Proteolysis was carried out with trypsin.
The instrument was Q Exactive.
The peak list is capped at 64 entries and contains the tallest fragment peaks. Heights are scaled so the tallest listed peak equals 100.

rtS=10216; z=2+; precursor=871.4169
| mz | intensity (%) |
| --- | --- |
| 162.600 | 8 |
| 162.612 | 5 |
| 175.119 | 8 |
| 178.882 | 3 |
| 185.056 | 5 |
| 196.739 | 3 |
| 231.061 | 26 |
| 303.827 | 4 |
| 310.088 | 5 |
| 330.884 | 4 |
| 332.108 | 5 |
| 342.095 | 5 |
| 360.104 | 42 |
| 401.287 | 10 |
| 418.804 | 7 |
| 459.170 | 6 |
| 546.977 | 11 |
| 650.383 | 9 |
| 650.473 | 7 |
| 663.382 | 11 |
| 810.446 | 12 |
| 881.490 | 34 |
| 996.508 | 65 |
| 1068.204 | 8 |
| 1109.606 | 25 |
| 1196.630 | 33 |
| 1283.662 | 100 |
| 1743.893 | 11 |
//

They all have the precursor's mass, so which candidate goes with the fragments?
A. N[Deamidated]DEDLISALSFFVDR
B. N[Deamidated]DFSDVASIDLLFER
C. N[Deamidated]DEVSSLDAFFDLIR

Answer: C (N[Deamidated]DEVSSLDAFFDLIR). Count the b and y ions that match: 3 for A, 2 for B and 12 for C.

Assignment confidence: 98%
Interpreted peaks:
175.119,y1
231.061,b2
332.108,a3
342.095,b3-H2O
360.104,b3
401.287,y3
459.170,b4
663.382,y5
810.446,y6
881.490,y7
996.508,y8
1109.606,y9
1196.630,y10
1283.662,y11